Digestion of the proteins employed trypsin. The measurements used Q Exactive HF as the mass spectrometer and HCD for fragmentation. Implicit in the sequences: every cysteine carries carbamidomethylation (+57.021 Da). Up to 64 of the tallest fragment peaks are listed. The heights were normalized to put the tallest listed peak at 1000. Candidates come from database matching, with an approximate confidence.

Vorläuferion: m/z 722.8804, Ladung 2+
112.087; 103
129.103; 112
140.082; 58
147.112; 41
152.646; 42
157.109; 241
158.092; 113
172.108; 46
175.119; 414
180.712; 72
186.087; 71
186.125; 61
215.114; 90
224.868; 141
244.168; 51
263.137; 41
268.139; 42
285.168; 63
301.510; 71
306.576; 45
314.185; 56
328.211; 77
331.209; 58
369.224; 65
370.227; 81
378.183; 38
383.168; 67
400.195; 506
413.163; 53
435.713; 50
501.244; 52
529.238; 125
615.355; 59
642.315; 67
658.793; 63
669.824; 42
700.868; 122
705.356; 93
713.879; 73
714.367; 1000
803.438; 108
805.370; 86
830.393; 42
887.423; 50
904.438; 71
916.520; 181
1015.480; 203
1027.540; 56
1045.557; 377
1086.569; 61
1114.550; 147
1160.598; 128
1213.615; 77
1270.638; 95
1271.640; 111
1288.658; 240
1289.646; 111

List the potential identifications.
RQDELSTGQVVGR
Conf.: confident

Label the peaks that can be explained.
{"y1": 175.119, "y3": 331.209, "y6": 615.355, "y8": 803.438, "y9": 916.520, "y10": 1045.557, "y11": 1160.598, "y12": 1288.658, "b2": 285.168, "b3": 400.195, "b4": 529.238, "b5": 642.315, "b7": 830.393, "b8": 887.423, "b9": 1015.480, "b10": 1114.550, "b11": 1213.615, "b12": 1270.638, "y1-H2O": 157.109, "y1-NH3": 158.092, "y2-NH3": 215.114, "y3-NH3": 314.185, "y10-H2O": 1027.540, "y12-NH3": 1271.640, "b2-NH3": 268.139, "b3-NH3": 383.168, "a4": 501.244, "parent-H2O^2": 713.879, "parent-NH3^2": 714.367, "internal GQ": 186.087, "Imm-R-NH3": 112.087}

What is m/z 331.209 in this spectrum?
m/z 331.209 = y3; the last 3 residues (VGR), charge 1+.

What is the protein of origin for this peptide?
ABC transporter ATP-binding protein/permease (OGH68_12480, A0ABY6I5E4), residues 112 to 124.